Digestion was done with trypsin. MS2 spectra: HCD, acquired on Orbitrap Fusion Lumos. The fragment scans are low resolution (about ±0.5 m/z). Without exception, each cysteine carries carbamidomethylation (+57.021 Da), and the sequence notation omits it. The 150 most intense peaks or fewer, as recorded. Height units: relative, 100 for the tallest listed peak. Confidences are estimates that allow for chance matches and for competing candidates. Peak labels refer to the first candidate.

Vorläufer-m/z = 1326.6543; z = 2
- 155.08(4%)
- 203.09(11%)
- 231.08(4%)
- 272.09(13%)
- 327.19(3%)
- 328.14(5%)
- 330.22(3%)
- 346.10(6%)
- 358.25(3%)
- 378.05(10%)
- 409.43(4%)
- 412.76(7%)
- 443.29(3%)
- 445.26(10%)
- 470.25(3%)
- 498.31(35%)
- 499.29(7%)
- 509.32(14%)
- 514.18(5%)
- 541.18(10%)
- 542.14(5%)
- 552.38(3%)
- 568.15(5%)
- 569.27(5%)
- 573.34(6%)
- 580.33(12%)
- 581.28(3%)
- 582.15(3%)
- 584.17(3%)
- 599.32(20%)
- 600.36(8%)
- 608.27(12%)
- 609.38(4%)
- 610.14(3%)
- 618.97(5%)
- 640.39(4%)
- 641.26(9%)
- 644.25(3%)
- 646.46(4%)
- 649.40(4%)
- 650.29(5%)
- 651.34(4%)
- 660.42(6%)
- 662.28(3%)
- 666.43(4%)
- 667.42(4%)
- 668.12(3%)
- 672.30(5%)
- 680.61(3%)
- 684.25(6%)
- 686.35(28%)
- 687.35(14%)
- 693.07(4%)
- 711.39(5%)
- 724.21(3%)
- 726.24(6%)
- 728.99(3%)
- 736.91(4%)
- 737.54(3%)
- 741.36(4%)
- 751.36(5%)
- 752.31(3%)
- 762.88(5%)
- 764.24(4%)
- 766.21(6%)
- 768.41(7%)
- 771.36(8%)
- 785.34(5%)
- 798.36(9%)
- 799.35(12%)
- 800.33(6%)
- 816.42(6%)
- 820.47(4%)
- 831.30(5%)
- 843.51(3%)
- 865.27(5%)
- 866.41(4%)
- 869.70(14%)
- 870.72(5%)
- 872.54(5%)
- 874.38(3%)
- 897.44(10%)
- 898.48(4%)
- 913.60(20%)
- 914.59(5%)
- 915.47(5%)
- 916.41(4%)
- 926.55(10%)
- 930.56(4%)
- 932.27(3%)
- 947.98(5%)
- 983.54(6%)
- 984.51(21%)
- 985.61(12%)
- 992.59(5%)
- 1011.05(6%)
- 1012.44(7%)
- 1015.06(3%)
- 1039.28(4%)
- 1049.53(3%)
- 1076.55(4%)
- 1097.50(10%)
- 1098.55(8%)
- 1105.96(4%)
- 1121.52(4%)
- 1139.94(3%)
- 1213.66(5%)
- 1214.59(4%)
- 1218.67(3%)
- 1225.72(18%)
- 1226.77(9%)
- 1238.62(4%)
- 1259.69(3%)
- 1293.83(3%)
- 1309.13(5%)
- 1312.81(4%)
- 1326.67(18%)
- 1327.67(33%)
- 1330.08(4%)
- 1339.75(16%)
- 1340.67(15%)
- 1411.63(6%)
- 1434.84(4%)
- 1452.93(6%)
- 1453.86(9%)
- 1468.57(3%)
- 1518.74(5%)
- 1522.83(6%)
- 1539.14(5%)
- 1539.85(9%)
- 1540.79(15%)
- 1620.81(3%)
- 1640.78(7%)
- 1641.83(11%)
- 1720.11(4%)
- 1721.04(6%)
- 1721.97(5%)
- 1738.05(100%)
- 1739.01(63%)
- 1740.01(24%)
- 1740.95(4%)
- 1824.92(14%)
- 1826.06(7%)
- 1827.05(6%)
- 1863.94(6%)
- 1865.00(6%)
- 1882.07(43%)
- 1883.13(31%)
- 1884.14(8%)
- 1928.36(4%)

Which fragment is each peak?
272.09 is y2 +PR; 498.31 is y4 +PE; 599.32 is y5 +T; 686.35 is y6 +S; 799.35 is y7 +I; 913.60 is y8 +N; 984.51 is y9 +A; 1097.50 is y10 +L; 1225.72 is y11 +Q; 1339.75 is y12 +N; 1539.85 is y14 +SL; 1738.05 is y16 +PT; 869.70 is y16++; 1824.92 is y17 +S; 1882.07 is y18 +G; 231.08 is b2 +VM; 330.22 is b3 +V; 445.26 is b4 +D; 608.27 is b5 +Y; 771.36 is b6 +Y; 1012.44 is b9 +GSP; 1434.84 is y13-H2O; 1522.83 is y14-NH3; 1863.94 is y18-H2O; 897.44 is b8-H2O; 203.09 is a2; 580.33 is a5; 499.29 is y4 iso1; 600.36 is y5 iso1; 609.38 is b5 iso1; 687.35 is y6 iso1; 898.48 is b8-H2O iso1; 914.59 is y8 iso1; 985.61 is y9 iso1; 1098.55 is y10 iso1; 1226.77 is y11 iso1; 1340.67 is y12 iso1; 1739.01 is y16 iso1; 1826.06 is y17 iso1; 1883.13 is y18 iso1

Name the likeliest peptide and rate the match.
VMVDYYGSPTSLNQLANISTPEPR (firm, 99%)

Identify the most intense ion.
You are looking at y16 at m/z 1738.05, which corresponds to the last 16 residues (PTSLNQLANISTPEPR), charge 1+.

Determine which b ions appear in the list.
b2, b3, b4, b5, b6 and b9.

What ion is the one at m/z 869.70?
m/z: 869.70 | Ion: y16++ | Description: the last 16 residues (PTSLNQLANISTPEPR), charge 2+